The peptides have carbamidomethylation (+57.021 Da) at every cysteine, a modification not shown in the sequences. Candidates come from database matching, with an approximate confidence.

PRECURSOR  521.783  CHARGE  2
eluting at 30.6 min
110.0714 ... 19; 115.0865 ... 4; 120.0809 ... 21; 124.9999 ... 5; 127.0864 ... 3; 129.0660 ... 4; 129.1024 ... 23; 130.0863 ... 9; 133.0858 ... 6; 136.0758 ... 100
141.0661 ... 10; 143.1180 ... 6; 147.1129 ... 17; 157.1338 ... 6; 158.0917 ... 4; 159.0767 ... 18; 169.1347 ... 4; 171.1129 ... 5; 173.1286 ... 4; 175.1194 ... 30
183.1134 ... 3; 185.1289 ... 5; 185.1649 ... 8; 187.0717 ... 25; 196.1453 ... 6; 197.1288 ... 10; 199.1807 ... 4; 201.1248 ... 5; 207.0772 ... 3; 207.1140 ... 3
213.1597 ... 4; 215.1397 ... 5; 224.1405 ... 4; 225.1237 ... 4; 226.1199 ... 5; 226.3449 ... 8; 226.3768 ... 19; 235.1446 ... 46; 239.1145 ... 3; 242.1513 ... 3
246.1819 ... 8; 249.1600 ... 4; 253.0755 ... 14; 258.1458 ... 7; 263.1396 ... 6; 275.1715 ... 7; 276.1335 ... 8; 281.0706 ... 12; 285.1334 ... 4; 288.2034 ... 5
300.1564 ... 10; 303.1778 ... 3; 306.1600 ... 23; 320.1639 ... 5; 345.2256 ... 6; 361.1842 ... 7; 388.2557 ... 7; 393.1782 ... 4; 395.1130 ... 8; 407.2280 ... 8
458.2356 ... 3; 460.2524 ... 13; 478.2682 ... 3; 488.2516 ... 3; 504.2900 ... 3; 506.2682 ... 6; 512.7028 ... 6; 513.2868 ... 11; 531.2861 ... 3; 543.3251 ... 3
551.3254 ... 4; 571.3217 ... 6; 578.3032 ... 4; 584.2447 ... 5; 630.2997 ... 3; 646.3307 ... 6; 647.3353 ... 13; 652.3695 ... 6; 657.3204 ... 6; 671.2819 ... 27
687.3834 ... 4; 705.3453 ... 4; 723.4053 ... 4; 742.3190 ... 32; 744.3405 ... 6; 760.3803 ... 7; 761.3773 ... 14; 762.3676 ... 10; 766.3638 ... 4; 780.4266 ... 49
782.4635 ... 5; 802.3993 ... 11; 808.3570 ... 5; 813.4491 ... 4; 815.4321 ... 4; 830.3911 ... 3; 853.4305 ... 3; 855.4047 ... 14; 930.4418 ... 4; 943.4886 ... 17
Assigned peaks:
y1-18	129.1024
y1-17	130.0863
immonium Y	136.0758
y1	147.1129
a2	235.1446
y2-17	258.1458
b2	263.1396
y2	275.1715
b3	320.1639
y3	388.2557
internal YGAT	393.1782
y4	551.3254
y5	652.3695
y6	723.4053
y7	780.4266
y8	943.4886
Match: VYGATYLQK, 99%
PTMs: none; Molecular formula: C49H75N11O14; Bonds covered: 8 of 8; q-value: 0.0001; Precursor neutral mass: 1041.551 Da; Order not fixed by the main ion series: none

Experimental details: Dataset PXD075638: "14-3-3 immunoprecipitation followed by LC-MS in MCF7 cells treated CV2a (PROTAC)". Sample: Homo sapiens. Experimental condition: strain: MCF7; material: cells; extract: pan-14-3-3 immunoprecipitation. The digestion used trypsin. Data were collected with HCD fragmentation on Orbitrap Exploris 480.